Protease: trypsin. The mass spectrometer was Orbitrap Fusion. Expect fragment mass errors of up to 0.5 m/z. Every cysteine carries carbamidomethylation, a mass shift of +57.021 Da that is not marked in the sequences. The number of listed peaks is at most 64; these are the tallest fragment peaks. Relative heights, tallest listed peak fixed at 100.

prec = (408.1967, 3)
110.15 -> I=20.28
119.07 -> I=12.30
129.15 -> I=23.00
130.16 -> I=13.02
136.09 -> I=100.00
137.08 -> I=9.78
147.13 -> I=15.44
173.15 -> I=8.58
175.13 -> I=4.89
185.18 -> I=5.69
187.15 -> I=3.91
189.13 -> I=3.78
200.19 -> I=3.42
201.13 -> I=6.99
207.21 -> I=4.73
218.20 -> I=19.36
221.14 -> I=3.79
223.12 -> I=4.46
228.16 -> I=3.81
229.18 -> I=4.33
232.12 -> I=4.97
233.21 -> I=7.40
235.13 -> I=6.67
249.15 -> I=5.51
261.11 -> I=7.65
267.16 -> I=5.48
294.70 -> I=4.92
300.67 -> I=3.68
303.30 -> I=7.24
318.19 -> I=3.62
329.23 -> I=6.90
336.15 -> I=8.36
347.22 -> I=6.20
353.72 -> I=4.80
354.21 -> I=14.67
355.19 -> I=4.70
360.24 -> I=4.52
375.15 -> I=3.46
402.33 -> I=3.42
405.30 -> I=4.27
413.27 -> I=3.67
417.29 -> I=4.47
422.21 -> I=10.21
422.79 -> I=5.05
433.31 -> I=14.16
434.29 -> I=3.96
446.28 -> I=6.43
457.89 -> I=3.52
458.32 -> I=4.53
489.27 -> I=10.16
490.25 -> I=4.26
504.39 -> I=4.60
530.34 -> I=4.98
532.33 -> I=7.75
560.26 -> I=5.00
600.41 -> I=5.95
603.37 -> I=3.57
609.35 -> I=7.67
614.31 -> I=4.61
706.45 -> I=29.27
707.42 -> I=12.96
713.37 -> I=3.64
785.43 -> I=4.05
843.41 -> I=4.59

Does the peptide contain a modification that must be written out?
No, there is none to report.

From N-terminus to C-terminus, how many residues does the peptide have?
The peptide has 10 residues.

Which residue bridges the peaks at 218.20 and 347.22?
The step is 129.02; glutamate (E) has residue mass 129.04 and matches it.

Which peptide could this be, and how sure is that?
YSEHPYVEAK
Chance of being right: 99%
Alternatives: nothing close

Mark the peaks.
147.13 = y1, 218.20 = y2, 347.22 = y3, 446.28 = y4, 609.35 = y5, 706.45 = y6, 353.72 = y6^2+, 843.41 = y7, 422.21 = y7^2+, 614.31 = b5, 129.15 = y1-H2O, 200.19 = y2-H2O, 201.13 = y2-NH3, 329.23 = y3-H2O, 223.12 = a2, 489.27 = a4, 110.15 = imm H, 136.09 = imm Y, 707.42 = y6 13C